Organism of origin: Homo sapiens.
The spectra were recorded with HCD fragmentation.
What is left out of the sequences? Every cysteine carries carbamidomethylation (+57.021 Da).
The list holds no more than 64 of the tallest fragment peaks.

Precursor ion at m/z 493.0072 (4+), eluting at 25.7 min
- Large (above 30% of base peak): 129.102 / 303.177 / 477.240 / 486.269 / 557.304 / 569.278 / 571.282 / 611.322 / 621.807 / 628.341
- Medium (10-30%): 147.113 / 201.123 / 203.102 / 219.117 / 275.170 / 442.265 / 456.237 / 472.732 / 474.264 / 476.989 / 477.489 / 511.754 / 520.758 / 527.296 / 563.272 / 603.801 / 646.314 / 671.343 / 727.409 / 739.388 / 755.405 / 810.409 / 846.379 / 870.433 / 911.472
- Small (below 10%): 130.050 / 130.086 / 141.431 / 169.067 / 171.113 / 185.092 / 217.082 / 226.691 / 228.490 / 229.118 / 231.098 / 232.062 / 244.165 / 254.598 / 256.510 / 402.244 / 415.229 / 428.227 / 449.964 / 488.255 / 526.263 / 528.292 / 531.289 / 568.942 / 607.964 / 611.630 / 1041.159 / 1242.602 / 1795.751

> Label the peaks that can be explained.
{"147.113": "y1", "275.170": "y3", "474.264": "y5", "611.322": "y6", "739.388": "y7", "810.409": "y8", "911.472": "y9", "456.237": "y9++", "520.758": "y10++", "571.282": "y11++", "1242.602": "y12", "621.807": "y12++", "671.343": "y13++", "415.229": "b5", "486.269": "b6", "557.304": "b7", "628.341": "b8", "727.409": "b9", "129.102": "y1-H2O", "130.086": "y1-NH3", "201.123": "y2-NH3", "511.754": "y10-H2O++", "171.113": "int(AV)", "185.092": "int(TT-H2O)", "203.102": "int(TT)", "231.098": "int(TE)"}

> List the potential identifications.
1. KSGAAAAAVTTETAQHAQGAK, 99%

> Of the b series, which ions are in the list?
b5, b6, b7, b8 and b9.

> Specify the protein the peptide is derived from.
Ferrochelatase, mitochondrial (FECH, P22830), residues 37 to 57.

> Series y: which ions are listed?
y1, y3, y5, y6, y7, y8, y9, y10, y11, y12 and y13.